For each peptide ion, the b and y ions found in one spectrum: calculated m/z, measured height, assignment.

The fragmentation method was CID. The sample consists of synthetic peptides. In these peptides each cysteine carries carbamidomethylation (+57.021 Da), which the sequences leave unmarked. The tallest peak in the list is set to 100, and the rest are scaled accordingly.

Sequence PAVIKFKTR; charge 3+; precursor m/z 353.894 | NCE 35
    169.097 : 9% (b2)
    268.166 : 7% (b3)
    276.167 : 33% (y2)
    328.710 : 3% (b6++)
    340.216 : 9% (y5++)
    381.250 : 3% (b4)
    392.758 : 1% (b7++)
    396.758 : 17% (y6++)
    404.262 : 8% (y3)
    446.292 : 55% (y7++)
    481.811 : 100% (y8++)
    509.345 : 1% (b5)
    551.330 : 11% (y4)
    679.425 : 4% (y5)

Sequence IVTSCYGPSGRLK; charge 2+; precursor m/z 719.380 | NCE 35
    213.160 : 3% (b2)
    260.197 : 2% (y2)
    314.207 : 5% (b3)
    357.716 : 1% (y7++)
    401.239 : 1% (b4)
    416.298 : 3% (y3)
    473.319 : 12% (y4)
    519.263 : 8% (y9++)
    560.352 : 4% (y5)
    561.270 : 4% (b5)
    562.779 : 18% (y10++)
    589.785 : 6% (b11++)
    613.303 : 100% (y11++)
    646.327 : 3% (b12++)
    657.404 : 33% (y6)
    662.838 : 27% (y12++)
    714.426 : 27% (y7)
    781.355 : 2% (b7)
    877.489 : 37% (y8)
    878.408 : 14% (b8)
    965.440 : 2% (b9)
    1037.520 : 19% (y9)
    1124.552 : 16% (y10)
    1178.562 : 6% (b11)
    1225.599 : 23% (y11)
    1291.646 : 5% (b12)

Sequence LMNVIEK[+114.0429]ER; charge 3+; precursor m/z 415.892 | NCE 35
    175.119 : 8% (y1)
    245.132 : 24% (b2)
    273.653 : 16% (y3++)
    304.162 : 21% (y2)
    338.175 : 17% (y4++)
    359.175 : 19% (b3)
    394.717 : 50% (y5++)
    444.251 : 19% (y6++)
    458.243 : 54% (b4)
    471.758 : 7% (b7++)
    501.272 : 100% (y7++)
    536.279 : 5% (b8++)
    546.299 : 37% (y3)
    566.793 : 90% (y8++)
    571.327 : 15% (b5)
    675.342 : 55% (y4)
    700.370 : 7% (b6)
    788.426 : 33% (y5)
    887.495 : 2% (y6)

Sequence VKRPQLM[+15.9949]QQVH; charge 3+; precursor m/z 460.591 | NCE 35
    156.077 : 26% (y1)
    228.171 : 3% (b2)
    255.145 : 2% (y2)
    305.195 : 1% (b5++)
    361.737 : 6% (b6++)
    383.204 : 3% (y3)
    384.272 : 8% (b3)
    386.195 : 3% (y6++)
    435.255 : 6% (b7++)
    450.224 : 2% (y7++)
    498.750 : 7% (y8++)
    499.284 : 7% (b8++)
    511.262 : 4% (y4)
    563.313 : 18% (b9++)
    576.801 : 40% (y9++)
    609.383 : 11% (b5)
    612.848 : 100% (b10++)
    640.848 : 22% (y10++)
    658.298 : 6% (y5)
    722.467 : 3% (b6)
    771.382 : 2% (y6)
    997.561 : 3% (b8)

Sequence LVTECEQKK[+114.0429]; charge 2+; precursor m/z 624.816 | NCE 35
    213.160 : 3% (b2)
    314.207 : 5% (b3)
    389.251 : 7% (y2)
    403.695 : 14% (y5++)
    443.250 : 11% (b4)
    494.742 : 21% (b8++)
    517.309 : 14% (y3)
    518.740 : 100% (y7++)
    568.274 : 32% (y8++)
    603.281 : 54% (b5)
    646.352 : 3% (y4)
    732.323 : 3% (b6)
    806.383 : 46% (y5)
    935.425 : 9% (y6)
    1036.473 : 30% (y7)
    1135.541 : 5% (y8)

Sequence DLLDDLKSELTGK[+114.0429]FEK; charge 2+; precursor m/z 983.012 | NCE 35
    342.202 : 9% (b3)
    423.224 : 15% (y3)
    457.229 : 8% (b4)
    533.282 : 1% (y8++)
    572.256 : 22% (b5)
    640.846 : 13% (y10++)
    665.362 : 6% (y4)
    685.340 : 26% (b6)
    697.388 : 22% (y11++)
    722.383 : 33% (y5)
    754.901 : 27% (y12++)
    771.904 : 5% (b13++)
    812.415 : 26% (y13++)
    813.435 : 9% (b7)
    823.431 : 35% (y6)
    845.438 : 4% (b14++)
    868.957 : 15% (y14++)
    900.467 : 14% (b8)
    909.960 : 15% (b15++)
    925.499 : 29% (y15++)
    936.515 : 30% (y7)
    1029.510 : 9% (b9)
    1065.557 : 22% (y8)
    1142.594 : 14% (b10)
    1152.589 : 100% (y9)
    1243.642 : 8% (b11)
    1280.684 : 36% (y10)
    1300.663 : 3% (b12)
    1393.769 : 21% (y11)
    1508.796 : 6% (y12)
    1542.801 : 15% (b13)
    1623.822 : 7% (y13)
    1689.869 : 4% (b14)
    1818.912 : 2% (b15)

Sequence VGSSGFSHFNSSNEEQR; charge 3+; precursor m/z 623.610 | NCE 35
    244.129 : 3% (b3)
    303.178 : 10% (y2)
    331.161 : 1% (b4)
    338.156 : 1% (y5++)
    381.672 : 2% (y6++)
    425.188 : 2% (y7++)
    432.220 : 8% (y3)
    482.210 : 2% (y8++)
    510.730 : 6% (b10++)
    535.251 : 1% (b6)
    554.246 : 11% (b11++)
    555.744 : 6% (y9++)
    561.263 : 10% (y4)
    597.762 : 3% (b12++)
    654.784 : 2% (b13++)
    667.790 : 17% (y11++)
    675.306 : 18% (y5)
    719.305 : 4% (b14++)
    741.324 : 30% (y12++)
    759.342 : 2% (b8)
    762.338 : 12% (y6)
    769.835 : 66% (y13++)
    783.826 : 7% (b15++)
    813.351 : 44% (y14++)
    847.856 : 13% (b16++)
    849.370 : 18% (y7)
    856.867 : 99% (y15++)
    885.377 : 100% (y16++)
    906.410 : 1% (b9)
    963.413 : 6% (y8)
    1020.453 : 2% (b10)
    1110.481 : 2% (y9)